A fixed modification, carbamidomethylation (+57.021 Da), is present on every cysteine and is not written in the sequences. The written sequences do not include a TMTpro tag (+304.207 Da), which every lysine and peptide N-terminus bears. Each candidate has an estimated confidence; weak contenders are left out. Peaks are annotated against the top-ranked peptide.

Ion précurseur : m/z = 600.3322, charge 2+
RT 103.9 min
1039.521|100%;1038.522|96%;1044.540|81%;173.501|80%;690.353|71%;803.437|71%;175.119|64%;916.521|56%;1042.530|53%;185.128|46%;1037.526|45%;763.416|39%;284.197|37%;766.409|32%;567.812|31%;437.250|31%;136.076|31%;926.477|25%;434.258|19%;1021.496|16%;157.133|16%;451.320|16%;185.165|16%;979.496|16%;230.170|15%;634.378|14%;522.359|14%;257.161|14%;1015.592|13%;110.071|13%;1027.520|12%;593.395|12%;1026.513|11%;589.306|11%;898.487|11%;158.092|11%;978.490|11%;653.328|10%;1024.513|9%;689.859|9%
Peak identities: 175.12 is y1, 437.25 is y3, 653.33 is y5, 766.41 is y6, 434.26 is b1, 634.38 is b3, 763.42 is b4, 926.48 is b5, 158.09 is y1-17, 257.16 is y2-17, 898.49 is a5, 136.08 is immonium Y
Possible sequences:
1) ELSEYVR, probability 99%
Modified residues: only the fixed ones
Cleavages seen: 6 of 6
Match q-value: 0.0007
From protein: eIF5-mimic protein 2 (Bzw1, Q9CQC6)
Organism: Mus musculus
Measured neutral mass: 1198.650 Da
Order not shown by the fragments: none

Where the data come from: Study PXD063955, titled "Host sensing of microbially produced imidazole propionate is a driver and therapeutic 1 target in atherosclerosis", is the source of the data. The sample comes from Mus musculus. Protein cleavage by trypsin. The peptide ions were fragmented by HCD; the mass spectrometer was Orbitrap Fusion.